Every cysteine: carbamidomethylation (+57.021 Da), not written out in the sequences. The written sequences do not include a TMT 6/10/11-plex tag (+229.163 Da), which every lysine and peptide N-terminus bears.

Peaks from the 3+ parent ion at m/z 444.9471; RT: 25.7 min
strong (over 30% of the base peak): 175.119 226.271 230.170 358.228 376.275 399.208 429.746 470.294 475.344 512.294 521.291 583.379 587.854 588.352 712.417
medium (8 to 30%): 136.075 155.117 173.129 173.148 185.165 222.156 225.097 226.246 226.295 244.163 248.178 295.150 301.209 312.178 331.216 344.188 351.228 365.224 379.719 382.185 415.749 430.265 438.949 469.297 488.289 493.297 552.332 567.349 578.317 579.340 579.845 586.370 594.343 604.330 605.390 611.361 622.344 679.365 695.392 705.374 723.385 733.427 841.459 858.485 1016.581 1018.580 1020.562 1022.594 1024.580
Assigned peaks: y1 +K = 376.275 | y2 +V = 475.344 | y4 +EE = 733.427 | b1 +T = 331.216 | b2 2+ +R = 244.163 | b4 2+ +LE = 365.224 | b5 +E = 858.485 | b5 2+ = 429.746 | y3-H2O = 586.370 | y6-NH3 2+ = 493.297 | b2-NH3 = 470.294 | b3-NH3 = 583.379 | b4-NH3 = 712.417 | b5-NH3 = 841.459 | cleaved tag = 230.170
Possible identities:
  TRLEEVK | near certain
Monoisotopic mass: 1331.8178 Da
Bonds covered: 6 of 6
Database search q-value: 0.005

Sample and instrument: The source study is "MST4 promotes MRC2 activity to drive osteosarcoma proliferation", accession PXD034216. The sample was obtained from Homo sapiens. Recorded for this sample: strain: SaOS-2; material: osteosarcoma cells; tmt mix: MST4 overexpression and empty vector control, three replicates each. For digestion, trypsin was used. Fragmentation was carried out by HCD, with Orbitrap Fusion as the instrument.